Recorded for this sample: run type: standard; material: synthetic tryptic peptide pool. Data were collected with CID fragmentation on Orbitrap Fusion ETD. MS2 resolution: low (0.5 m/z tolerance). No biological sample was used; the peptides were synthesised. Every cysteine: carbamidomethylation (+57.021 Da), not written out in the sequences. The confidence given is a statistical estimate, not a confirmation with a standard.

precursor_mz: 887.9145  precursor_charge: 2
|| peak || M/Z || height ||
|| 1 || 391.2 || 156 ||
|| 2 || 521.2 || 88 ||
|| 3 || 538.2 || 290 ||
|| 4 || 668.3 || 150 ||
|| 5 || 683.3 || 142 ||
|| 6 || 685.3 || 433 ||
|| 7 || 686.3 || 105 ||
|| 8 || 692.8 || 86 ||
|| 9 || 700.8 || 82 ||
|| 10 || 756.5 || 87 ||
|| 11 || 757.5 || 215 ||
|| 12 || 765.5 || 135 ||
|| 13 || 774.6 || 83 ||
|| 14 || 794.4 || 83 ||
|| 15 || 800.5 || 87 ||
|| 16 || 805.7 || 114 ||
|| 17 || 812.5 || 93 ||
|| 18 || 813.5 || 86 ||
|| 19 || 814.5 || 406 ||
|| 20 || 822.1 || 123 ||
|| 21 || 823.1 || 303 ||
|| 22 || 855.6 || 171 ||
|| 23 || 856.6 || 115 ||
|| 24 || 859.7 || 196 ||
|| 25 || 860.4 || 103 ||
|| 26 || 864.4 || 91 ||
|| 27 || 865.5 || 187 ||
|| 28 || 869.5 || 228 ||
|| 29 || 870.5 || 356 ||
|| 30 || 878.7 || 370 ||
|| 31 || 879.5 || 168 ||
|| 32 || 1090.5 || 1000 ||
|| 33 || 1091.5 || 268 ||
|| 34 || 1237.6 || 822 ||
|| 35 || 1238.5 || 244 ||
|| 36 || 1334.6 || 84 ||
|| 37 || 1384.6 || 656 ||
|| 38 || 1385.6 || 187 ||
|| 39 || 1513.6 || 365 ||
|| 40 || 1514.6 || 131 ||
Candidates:
  IIDVNDHSPVFFENE, almost certain, 99%
Calculated mass: 1773.8210 Da
Error: -3.7 ppm
Bond coverage: 6 of 14
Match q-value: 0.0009
Measured neutral mass: 1773.814 Da
Specificity: one end was not made by the enzyme
Fragment matches: 391.2 = y3; 521.2 = y4-NH3; 538.2 = y4; 685.3 = y5; 686.3 = y5 iso1; 692.8 = b12 2+; 757.5 = b13 2+; 814.5 = b14 2+; 864.4 = y7-NH3; 878.7 = prec-H2O 2+; 1090.5 = b10; 1091.5 = b10 iso1; 1237.6 = b11; 1238.5 = b11 iso1; 1334.6 = y11; 1384.6 = b12; 1385.6 = b12 iso1; 1513.6 = b13; 1514.6 = b13 iso1